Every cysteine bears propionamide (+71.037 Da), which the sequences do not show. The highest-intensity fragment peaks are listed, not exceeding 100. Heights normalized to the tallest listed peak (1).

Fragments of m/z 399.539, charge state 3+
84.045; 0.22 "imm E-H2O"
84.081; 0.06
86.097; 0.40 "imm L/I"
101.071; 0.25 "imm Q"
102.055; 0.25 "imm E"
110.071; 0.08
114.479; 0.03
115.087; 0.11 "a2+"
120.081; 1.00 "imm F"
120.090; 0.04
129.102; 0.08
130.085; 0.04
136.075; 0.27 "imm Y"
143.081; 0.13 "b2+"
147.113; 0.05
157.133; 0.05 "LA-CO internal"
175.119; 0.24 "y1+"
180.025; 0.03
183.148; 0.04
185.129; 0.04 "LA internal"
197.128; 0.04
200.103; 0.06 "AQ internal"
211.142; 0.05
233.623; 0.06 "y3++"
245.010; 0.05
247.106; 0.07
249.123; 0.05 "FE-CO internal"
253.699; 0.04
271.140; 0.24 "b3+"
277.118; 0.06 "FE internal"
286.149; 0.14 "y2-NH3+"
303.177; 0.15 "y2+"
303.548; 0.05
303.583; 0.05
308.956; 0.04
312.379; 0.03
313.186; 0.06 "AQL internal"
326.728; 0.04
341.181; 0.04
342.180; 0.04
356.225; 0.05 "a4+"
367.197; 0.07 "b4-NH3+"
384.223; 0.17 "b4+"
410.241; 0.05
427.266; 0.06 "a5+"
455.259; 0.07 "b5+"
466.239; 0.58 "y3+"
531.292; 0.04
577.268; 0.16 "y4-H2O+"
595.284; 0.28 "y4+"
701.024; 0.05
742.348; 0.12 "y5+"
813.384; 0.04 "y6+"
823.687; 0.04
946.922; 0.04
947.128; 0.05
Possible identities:
- AAQLAFEYQR - 0.99
Mods: none; Chemical formula: C54H81N15O16; Calculated mass: 1195.5986 Da; Share of listed intensity explained: 81%; Bond coverage: 8 of 9; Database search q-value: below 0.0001; Source protein: 2-oxoadipate dehydrogenase complex component E1 (DHTKD1, A0A3Q1M6S6); Location: 409-418; Observed mass: 1195.595 Da; Residues the ladder does not order: none

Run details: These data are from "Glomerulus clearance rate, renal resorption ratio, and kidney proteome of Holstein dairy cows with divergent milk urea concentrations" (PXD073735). The sample is from Bos taurus. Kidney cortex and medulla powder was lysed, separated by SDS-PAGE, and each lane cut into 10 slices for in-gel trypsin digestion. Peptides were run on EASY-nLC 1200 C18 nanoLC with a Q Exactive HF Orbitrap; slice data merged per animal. Recorded for this sample: strain: German Holstein; material: kidney cortex and medulla; medium: total mixed ration, 15% crude protein. For digestion, trypsin was used. MS/MS acquired on Q Exactive HF.